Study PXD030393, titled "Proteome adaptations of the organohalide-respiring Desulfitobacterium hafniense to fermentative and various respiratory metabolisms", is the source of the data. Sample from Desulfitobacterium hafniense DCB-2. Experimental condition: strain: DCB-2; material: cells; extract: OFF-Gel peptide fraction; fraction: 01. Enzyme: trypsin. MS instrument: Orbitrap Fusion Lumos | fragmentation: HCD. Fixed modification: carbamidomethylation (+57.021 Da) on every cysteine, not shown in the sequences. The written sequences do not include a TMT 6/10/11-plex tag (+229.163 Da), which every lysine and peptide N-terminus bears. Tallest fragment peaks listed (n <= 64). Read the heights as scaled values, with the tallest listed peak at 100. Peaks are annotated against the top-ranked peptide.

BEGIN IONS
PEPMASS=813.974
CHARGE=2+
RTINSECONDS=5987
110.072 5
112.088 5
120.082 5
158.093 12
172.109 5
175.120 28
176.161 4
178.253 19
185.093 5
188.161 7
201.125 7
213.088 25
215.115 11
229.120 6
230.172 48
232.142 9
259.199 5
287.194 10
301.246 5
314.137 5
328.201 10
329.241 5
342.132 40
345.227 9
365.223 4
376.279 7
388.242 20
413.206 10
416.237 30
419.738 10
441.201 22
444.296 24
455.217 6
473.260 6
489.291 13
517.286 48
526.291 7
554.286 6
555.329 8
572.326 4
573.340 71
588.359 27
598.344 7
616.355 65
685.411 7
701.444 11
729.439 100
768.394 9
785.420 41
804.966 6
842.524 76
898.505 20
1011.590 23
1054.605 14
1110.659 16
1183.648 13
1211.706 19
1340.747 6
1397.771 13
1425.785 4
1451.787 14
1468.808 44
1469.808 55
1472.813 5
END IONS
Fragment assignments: 175.12 [y1 +R]; 232.14 [y2 +G]; 345.23 [y3 +L]; 444.30 [y4 +V]; 573.34 [y5 +E]; 785.42 [y7 +PD]; 898.51 [y8 +L]; 1011.59 [y9 +L]; 1110.66 [y10 +V]; 1211.71 [y11 +T]; 1340.75 [y12 +E]; 287.19 [b1 +G]; 416.24 [b2 +E]; 517.29 [b3 +T]; 616.36 [b4 +V]; 729.44 [b5 +L]; 842.52 [b6 +L]; 1054.61 [b8 +PD]; 1183.65 [b9 +E]; 158.09 [y1-NH3]; 215.12 [y2-NH3]; 328.20 [y3-NH3]; 555.33 [y5-H2O]; 768.39 [y7-NH3]; 598.34 [b4-H2O]; 259.20 [a1]; 388.24 [a2]; 489.29 [a3]; 588.36 [a4]; 701.44 [a5]; 804.97 [parent-H2O(2+)]; 185.09 [internal PD-CO]; 201.13 [internal TV]; 213.09 [internal PD]; 229.12 [internal EV]; 342.13 [internal PDE]; 441.20 [internal PDEV]; 455.22 [internal LPDE]; 554.29 [internal PDEVL]; 112.09 [R-NH3 immonium]; 230.17 [cleaved tag]
Peptide: GETVLLPDEVLGR, confident, 99%
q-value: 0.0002; Protein match: Transcriptional regulator, Crp/Fnr family (Dhaf_0687, B8FVW5); Location: 35-47; Protein's organism: Desulfitobacterium hafniense; Observed mass: 1625.933 Da